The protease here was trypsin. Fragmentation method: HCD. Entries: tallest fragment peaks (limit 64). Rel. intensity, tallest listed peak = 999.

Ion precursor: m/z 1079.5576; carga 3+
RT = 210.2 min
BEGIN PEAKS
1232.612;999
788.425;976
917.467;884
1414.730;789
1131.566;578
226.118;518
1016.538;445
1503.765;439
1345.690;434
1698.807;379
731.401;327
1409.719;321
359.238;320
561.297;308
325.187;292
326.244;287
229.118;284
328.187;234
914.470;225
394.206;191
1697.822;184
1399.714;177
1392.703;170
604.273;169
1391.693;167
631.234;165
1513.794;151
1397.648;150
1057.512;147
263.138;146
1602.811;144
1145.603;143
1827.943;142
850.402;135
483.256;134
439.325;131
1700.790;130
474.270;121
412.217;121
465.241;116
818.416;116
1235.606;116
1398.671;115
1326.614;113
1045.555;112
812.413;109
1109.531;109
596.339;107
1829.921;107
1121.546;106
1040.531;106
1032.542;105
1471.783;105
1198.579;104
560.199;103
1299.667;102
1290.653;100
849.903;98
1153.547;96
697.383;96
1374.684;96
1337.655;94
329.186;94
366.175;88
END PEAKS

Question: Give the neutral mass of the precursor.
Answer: It comes to 3235.651 Da, via (m/z − 1.00728) × 3.

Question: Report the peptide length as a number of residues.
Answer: It contains 31 residues.

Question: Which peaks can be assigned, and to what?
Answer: y3 +ALR 359.238, y4 +D 474.270, y5 +S 561.297, y7 +GL 731.401, y8 +G 788.425, y9 +E 917.467, y10 +V 1016.538, y11 +D 1131.566, y12 +T 1232.612, y13 +I 1345.690, y15 +SA 1503.765, y16 +V 1602.811, y18 +PQ 1827.943, y18++ 914.470, b3 +VLI 326.244, b4 +I 439.325, b11 1145.603, b13 +YT 1409.719, y6-NH3++ 329.186, y14-NH3 1399.714, b12-H2O 1290.653, b13-H2O 1391.693, b13-NH3 1392.703, int PQ 226.118, int VE 229.118, int PQV 325.187, int PQVS 412.217, int PQVSA 483.256, int PQVSAI 596.339

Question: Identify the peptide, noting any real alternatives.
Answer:
* VLIISTSTTNDYTPQVSAITDVEGGLSDALR - 99%

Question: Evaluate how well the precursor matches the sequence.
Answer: Computed m/z 1079.5559, giving +1.5 ppm error.